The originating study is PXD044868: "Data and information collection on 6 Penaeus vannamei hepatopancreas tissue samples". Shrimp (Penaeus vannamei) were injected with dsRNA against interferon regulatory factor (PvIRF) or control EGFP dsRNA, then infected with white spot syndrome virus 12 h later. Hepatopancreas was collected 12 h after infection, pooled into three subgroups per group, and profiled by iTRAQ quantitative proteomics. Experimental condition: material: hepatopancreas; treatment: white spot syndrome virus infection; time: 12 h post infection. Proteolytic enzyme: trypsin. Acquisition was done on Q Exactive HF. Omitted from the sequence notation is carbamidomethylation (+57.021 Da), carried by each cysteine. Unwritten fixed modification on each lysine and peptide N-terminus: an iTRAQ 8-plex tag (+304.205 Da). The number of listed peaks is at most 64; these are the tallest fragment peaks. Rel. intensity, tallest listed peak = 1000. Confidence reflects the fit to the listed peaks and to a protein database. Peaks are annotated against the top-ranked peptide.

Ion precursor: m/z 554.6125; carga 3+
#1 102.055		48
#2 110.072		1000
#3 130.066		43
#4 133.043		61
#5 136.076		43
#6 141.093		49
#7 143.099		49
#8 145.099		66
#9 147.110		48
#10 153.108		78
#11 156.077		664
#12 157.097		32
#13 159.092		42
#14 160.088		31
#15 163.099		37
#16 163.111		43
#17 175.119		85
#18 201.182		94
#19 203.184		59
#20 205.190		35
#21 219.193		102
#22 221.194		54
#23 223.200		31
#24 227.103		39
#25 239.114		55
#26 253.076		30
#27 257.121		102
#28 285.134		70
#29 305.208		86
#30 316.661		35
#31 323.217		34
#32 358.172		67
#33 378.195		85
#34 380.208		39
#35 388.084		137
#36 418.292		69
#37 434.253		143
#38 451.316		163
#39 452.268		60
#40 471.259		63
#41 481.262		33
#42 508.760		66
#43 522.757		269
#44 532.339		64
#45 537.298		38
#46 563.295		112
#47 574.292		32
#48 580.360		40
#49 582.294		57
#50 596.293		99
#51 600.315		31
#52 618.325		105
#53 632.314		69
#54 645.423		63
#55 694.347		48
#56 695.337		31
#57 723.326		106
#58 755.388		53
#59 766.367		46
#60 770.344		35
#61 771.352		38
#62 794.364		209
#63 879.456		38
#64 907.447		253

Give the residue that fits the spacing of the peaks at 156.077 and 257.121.
The peaks are 101.044 apart, matching threonine (T) with residue mass 101.048.

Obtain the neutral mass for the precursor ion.
1660.816 Da, which is the difference m/z − 1.00728 multiplied by 3.

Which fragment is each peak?
y1 +H = 156.077; y2 +T = 257.121; y3 +T = 358.172; y4 +L = 471.259; y5 +F = 618.325; y6 +H = 755.388; y6(2+) = 378.195; b1 +E = 434.253; b2 +E = 563.295; b3 +C = 723.326; b4 +A = 794.364; b5 +L = 907.447; b6(2+) +H = 522.757; b7(2+) +F = 596.293; y2-H2O = 239.114; y5-H2O = 600.315; b9-H2O(2+) = 694.347; a3 = 695.337; a4 = 766.367; a5 = 879.456; internal-HF = 285.134; immonium E = 102.055; immonium H = 110.072; immonium C(cam) = 133.043

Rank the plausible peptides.
EECALHFLTTH
Probability correct: 99%
Other candidates: none close